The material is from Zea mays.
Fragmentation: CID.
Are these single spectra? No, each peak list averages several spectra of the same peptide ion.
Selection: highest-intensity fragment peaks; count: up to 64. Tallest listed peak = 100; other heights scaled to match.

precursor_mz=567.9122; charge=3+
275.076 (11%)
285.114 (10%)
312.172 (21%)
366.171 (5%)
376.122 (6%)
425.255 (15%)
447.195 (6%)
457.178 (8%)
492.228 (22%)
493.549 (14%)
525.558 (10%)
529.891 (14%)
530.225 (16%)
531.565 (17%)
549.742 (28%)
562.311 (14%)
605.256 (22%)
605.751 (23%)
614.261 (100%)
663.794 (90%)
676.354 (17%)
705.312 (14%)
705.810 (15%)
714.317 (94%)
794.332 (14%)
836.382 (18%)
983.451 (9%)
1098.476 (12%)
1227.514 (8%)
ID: GGC[Carbamidomethyl]TVEDFC[Carbamidomethyl]NHIHR (very strong)
Share of listed intensity explained: 90%
Order taken from the database: H13-R14
Matched peaks: y9++ (614.261), y11++ (714.317), y10++ (663.794), y8++ (549.742), y9-NH3++ (605.751), y9-H2O++ (605.256), y7++ (492.228), y2 (312.172), y6 (836.382), y5 (676.354), y12+++ isotope (530.225), y3 (425.255), y11-NH3++ (705.810), y4 (562.311), y11-H2O++ (705.312), y12+++ (529.891), y12++ (794.332), y8 (1098.476), b3 (275.076), y7 (983.451), b5-H2O (457.178), y9 (1227.514), b4 (376.122)